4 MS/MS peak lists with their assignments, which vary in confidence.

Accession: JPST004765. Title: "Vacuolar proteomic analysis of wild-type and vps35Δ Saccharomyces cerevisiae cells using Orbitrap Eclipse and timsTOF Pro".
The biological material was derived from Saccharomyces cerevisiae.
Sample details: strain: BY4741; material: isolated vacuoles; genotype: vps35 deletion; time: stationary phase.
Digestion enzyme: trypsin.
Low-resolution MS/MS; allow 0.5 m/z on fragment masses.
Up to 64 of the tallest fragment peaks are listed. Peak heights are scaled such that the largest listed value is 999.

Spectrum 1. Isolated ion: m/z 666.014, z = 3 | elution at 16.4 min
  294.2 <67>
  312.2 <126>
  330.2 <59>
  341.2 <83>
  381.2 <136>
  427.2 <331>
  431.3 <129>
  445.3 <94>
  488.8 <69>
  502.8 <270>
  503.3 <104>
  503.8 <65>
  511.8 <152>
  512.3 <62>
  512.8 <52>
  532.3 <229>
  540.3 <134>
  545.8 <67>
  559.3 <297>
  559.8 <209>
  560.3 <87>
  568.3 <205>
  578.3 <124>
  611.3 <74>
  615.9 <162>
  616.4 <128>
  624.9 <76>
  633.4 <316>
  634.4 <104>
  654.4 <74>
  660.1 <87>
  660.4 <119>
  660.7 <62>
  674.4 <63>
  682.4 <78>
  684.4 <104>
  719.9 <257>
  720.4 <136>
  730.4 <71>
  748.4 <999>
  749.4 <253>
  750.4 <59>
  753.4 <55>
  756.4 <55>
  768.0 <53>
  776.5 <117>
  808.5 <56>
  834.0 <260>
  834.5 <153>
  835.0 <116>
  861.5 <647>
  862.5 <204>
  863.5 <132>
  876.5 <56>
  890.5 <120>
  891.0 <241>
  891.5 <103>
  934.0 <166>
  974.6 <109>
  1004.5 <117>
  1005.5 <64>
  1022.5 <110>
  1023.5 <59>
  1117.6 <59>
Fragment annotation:
- 748.4: y7
- 861.5: y8
- 427.2: y4-H2O or b4-H2O
- 633.4: y6
- 559.3: b10-H2O++
- 502.8: b9-H2O++
- 834.0: y15++
- 719.9: y13++
- 749.4: y7 isotope
- 532.3: y5
- 568.3: b10++
- 862.5: y8 isotope
- 934.0: y17++
- 615.9: y11++ or b11-H2O++
- 511.8: b9++
- 540.3: b5-H2O
- 431.3: y8++
- 312.2: b3-H2O
- 890.5: y16++
- 660.4: parent-H2O+++
- 776.5: y14++ or b14++
- 1004.5: b9-H2O
- 1022.5: b9
- 974.6: y9
- 684.4: y12++
- 634.4: y6 isotope
- 445.3: y4 or b4
- 682.4: b12++
- 624.9: b11++
- 611.3: b6-H2O
- 730.4: y7-H2O
- 330.2: b3
- 1023.5: b9 isotope
- 1117.6: b10-H2O
- 876.5: b8-H2O
Peptide call: ESLDLAHQQILDTSGQIK, probability 0.99
Mods: none

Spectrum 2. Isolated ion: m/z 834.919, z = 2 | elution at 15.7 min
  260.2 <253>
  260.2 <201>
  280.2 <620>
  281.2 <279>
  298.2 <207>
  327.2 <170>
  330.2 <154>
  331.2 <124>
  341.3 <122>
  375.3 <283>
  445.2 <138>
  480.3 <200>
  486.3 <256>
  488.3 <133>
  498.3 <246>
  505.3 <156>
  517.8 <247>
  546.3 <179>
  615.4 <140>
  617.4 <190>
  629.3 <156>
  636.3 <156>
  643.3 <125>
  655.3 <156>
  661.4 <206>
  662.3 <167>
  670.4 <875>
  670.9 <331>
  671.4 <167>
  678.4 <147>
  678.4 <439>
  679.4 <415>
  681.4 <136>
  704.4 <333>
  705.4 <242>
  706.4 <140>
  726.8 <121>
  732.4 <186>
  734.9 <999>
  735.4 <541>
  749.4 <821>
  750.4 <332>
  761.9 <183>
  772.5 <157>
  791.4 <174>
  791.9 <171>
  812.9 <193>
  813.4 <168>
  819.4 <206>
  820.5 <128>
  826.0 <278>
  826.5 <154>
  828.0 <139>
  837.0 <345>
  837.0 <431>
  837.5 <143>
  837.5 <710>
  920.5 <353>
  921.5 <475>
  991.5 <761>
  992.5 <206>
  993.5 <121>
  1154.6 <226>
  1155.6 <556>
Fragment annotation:
- 734.9: y12++
- 670.4: y11++
- 749.4: b6
- 991.5: y9
- 678.4: b5
- 920.5: y8
- 704.4: y6
- 750.4: b6 isotope
- 375.3: y3
- 826.0: parent-H2O++
- 486.3: y4-H2O
- 260.2: y2
- 498.3: b4-NH3
- 1154.6: y10
- 661.4: b5-NH3
- 819.4: y7
- 992.5: y9 isotope
- 617.4: y5
- 732.4: b6-NH3
- 791.4: y13++
- 330.2: b3
- 820.5: y7 isotope
Peptide call: SLEK(+57.02)YATDSIEDLK, probability 0.90
Mods: carbamidomethylation on K4

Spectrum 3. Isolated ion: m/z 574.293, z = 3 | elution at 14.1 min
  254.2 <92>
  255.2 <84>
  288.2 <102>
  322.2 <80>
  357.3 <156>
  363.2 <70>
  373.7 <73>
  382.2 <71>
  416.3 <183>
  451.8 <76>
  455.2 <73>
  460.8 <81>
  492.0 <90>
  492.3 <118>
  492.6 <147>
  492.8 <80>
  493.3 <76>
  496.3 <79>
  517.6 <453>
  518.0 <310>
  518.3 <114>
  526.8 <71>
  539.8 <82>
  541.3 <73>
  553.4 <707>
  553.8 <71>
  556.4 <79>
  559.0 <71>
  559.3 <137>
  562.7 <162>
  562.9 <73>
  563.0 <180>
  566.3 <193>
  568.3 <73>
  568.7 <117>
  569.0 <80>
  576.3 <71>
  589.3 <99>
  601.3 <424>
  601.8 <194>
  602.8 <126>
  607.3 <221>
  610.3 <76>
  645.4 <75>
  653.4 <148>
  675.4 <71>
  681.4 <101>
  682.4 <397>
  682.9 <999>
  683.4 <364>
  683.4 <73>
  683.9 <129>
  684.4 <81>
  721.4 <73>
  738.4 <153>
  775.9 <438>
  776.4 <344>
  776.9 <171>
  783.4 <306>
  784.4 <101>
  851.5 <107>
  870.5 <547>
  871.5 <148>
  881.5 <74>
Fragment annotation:
- 682.9: y11++
- 553.4: y4
- 870.5: y7
- 517.6: y12+++
- 775.9: y12++
- 601.3: y10++
- 682.4: y5
- 783.4: y6
- 607.3: b5
- 416.3: y3
- 357.3: b3
- 738.4: b6
- 653.4: b11++
- 871.5: y7 isotope
- 492.6: y8++
- 568.7: parent-H2O+++
- 851.5: b7
- 288.2: y2
- 784.4: y6 isotope
- 589.3: b5-H2O
- 460.8: b8-H2O++
- 721.4: b6-NH3
Peptide call: GIK(+58.01)YSMLSTEHQLR, probability 0.75

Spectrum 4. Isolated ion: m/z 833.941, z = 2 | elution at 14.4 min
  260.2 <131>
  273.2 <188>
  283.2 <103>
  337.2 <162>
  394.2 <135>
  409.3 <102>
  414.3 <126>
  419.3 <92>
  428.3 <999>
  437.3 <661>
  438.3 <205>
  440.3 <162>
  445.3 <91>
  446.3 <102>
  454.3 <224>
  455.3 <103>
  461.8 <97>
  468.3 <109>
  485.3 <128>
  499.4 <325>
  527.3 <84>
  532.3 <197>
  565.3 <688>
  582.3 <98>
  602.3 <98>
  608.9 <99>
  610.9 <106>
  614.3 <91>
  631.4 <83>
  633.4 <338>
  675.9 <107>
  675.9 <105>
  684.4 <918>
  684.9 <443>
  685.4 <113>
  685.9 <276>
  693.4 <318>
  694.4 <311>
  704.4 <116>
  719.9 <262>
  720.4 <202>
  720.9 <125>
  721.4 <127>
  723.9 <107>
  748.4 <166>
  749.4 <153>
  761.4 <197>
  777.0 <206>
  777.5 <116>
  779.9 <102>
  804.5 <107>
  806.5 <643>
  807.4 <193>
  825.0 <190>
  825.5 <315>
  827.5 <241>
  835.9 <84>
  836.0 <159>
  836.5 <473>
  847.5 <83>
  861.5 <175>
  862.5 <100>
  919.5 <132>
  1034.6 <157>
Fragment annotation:
- 428.3: y4-NH3
- 684.4: y12++
- 565.3: b5
- 437.3: b4
- 806.5: b7
- 633.4: y6
- 693.4: b6
- 719.9: y13++
- 438.3: b4 isotope
- 532.3: y5
- 807.4: b7 isotope
- 825.0: parent-H2O++
- 861.5: y8
- 748.4: y7
- 1034.6: b9
- 919.5: b8
- 260.2: y2
- 409.3: a4
- 862.5: y8 isotope
- 419.3: b4-H2O
- 445.3: y4
Peptide call: DLAHQQILDTSGQIK, probability 0.99
Mods: none